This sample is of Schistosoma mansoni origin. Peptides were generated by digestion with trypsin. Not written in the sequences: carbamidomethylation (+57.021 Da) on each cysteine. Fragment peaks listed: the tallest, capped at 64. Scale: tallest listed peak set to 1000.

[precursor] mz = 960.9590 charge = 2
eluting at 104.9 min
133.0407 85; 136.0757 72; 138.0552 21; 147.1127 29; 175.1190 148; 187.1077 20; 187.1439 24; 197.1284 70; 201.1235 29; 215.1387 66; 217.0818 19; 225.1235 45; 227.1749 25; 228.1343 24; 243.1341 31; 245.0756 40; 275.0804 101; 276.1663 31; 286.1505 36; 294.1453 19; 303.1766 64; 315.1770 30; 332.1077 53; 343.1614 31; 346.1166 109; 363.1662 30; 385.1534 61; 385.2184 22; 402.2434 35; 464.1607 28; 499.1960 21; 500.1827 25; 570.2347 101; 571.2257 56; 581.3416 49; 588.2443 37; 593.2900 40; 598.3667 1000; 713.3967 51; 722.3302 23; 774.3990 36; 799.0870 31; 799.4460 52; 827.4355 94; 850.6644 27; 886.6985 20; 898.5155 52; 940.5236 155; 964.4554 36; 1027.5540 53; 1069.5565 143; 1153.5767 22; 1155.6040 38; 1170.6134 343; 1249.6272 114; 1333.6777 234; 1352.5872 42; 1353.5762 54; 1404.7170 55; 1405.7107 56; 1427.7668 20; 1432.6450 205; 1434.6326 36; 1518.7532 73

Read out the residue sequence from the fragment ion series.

Precursor m/z = 960.9590, charge = 2+, neutral mass = 1919.903 Da.

y ions in order from the C-terminus, measured from water plus a proton (19.018):
y1 175.1190: +156.1012 = R
y2 303.1766: +128.0576 = Q
y3 402.2434: +99.0668 = V
y5 598.3667: +196.1233 = a gap that could be P + V
y6 713.3967: +115.0300 = D
y7 827.4355: +114.0388 = N
y8 940.5236: +113.0881 = L/I
y9 1069.5565: +129.0329 = E
y10 1170.6134: +101.0569 = T
y11 1333.6777: +163.0643 = Y
y12 1404.7170: +71.0393 = A
y13 1518.7532: +114.0362 = N
The whole peptide (MH+) lies 402.16 above the last y ion, matching an unread stretch

b ladder (N-terminus first), start = proton (1.007):
b2 243.1341: +242.1268 = a gap that could be E + L/I, or K + N
b? 588.2443: +345.1102 = an unread stretch

The complement of y 1518.7532 lies 160.03 from b 243.1341: C(+57.02)

Reading, N- to C-terminus: [gap 242.1268]CNAYTELND[gap 196.1233]VQR (unresolved stretches are given as masses). Any L could be I.

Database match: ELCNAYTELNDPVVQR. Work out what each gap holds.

EL accounts for the 242.1268 gap (calc. 242.127).
PV accounts for the 196.1233 gap (calc. 196.121).
The whole peptide comes to 1919.905 Da, against 1919.903 measured.

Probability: 99%
Peak identities: 175.1190 -> y1, 303.1766 -> y2, 402.2434 -> y3, 598.3667 -> y5, 713.3967 -> y6, 827.4355 -> y7, 940.5236 -> y8, 1069.5565 -> y9, 1170.6134 -> y10, 1333.6777 -> y11, 1404.7170 -> y12, 1518.7532 -> y13, 243.1341 -> b2, 588.2443 -> b5, 286.1505 -> y2-NH3, 385.2184 -> y3-NH3, 581.3416 -> y5-NH3, 1153.5767 -> y10-NH3, 225.1235 -> b2-H2O, 385.1534 -> b3-H2O, 499.1960 -> b4-H2O, 500.1827 -> b4-NH3, 570.2347 -> b5-H2O, 571.2257 -> b5-NH3, 215.1387 -> a2, 197.1284 -> int PV, 228.1343 -> int LN, 275.0804 -> int CN, 343.1614 -> int LND, 346.1166 -> int CNA, 136.0757 -> Y immonium, 1405.7107 -> y12 isotope